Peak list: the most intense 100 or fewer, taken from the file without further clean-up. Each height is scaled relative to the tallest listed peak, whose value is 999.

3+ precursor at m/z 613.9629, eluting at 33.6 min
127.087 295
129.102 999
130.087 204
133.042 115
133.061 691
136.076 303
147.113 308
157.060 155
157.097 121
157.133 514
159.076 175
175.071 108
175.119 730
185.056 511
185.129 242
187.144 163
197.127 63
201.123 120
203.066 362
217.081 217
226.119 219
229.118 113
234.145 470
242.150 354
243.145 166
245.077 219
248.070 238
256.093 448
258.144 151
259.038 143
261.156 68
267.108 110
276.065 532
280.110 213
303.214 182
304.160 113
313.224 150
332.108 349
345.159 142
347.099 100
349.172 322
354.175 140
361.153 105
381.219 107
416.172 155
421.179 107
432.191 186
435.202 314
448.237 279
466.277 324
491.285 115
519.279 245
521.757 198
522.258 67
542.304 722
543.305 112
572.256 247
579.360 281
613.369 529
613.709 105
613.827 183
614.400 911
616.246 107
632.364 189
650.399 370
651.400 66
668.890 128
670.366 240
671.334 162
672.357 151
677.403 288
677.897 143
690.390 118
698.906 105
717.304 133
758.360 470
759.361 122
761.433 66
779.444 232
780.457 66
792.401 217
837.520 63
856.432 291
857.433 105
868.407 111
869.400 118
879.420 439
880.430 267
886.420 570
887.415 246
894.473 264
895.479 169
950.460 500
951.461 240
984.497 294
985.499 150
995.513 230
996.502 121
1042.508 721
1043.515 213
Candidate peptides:
1) MFHEATQTDEALYKR: 99%
Mods: none
Molecular formula: C80H122N22O26S
Calculated monoisotopic mass: 1838.8621 Da
Error: +2.6 ppm
Explained intensity: 15%
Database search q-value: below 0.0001
Protein match: C-1-tetrahydrofolate synthase, cytoplasmic (DPMN_089028, A0A9D4KVM2)
Protein positions: 385-399
Peak annotations:
  175.12 y1
  303.21 y2
  466.28 y3
  579.36 y4
  650.40 y5
  779.44 y6
  894.47 y7
  995.51 y8
  416.17 b3
  616.25 b5
  717.30 b6
  761.43 y6-H2O
  381.22 y6-H2O++
  136.08 imm Y
  651.40 y5 isotope
  895.48 y7 isotope

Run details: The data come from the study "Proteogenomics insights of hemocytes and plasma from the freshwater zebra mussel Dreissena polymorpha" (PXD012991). Taxonomy: Dreissena polymorpha. The peptides result from digestion with trypsin. Instrument: Q Exactive.